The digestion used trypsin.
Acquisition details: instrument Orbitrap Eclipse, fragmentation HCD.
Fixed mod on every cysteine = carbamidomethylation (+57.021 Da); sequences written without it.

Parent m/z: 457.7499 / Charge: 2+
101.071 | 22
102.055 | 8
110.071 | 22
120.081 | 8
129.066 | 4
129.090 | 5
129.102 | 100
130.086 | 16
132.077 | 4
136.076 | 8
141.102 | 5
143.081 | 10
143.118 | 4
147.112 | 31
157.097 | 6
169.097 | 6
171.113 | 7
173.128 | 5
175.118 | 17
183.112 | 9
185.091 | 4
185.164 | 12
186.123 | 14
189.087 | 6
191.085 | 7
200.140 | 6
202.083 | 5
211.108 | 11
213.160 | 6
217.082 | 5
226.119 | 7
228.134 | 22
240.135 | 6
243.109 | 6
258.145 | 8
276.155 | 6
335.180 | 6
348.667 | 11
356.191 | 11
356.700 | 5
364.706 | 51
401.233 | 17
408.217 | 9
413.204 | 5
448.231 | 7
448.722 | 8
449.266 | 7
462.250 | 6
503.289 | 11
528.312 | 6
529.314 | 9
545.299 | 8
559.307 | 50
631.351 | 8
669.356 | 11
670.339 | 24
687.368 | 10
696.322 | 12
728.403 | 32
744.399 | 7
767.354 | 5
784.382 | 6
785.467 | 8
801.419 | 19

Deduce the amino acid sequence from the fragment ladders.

The neutral mass is 913.485 Da for the 2+ precursor at m/z 457.7499.

y series, C-terminal end first, starting from the mass of water plus a proton (19.018):
y1 147.112: +128.094 = K
y2 276.155: +129.043 = E
y 462.250: +186.095 = maybe W, or S + V; order not shown
y 559.307: +97.057 = P
y 687.368: +128.061 = Q
y 801.419: +114.051 = N
Mass difference, last y ion to MH+: 113.07 = L/I

b ions, from the N-terminus, starting at a proton (1.007):
b2 228.134: +227.127 = maybe A + R, or L/I + N, or Q + V; order not shown
b3 356.191: +128.057 = Q

What the steps support is LNQP{186.095}EK; they leave the rest open. Each L may be isoleucine.

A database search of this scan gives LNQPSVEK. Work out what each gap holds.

186.095 Da is SV, whose residues add up to 186.100.
The whole peptide comes to 913.487 Da, against 913.485 measured.

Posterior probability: 0.99
Peak identities: 129.102 (y1-H2O), 559.307 (y5), 147.112 (y1), 670.339 (y6-NH3), 101.071 (imm Q), 228.134 (b2), 801.419 (y7), 130.086 (y1-NH3), 669.356 (y6-H2O), 356.191 (b3), 211.108 (b2-NH3), 687.368 (y6), 102.055 (imm E), 258.145 (y2-H2O), 200.140 (a2), 276.155 (y2), 335.180 (y6-H2O++), 784.382 (y7-NH3), 462.250 (y4), 413.204 (int PSVE)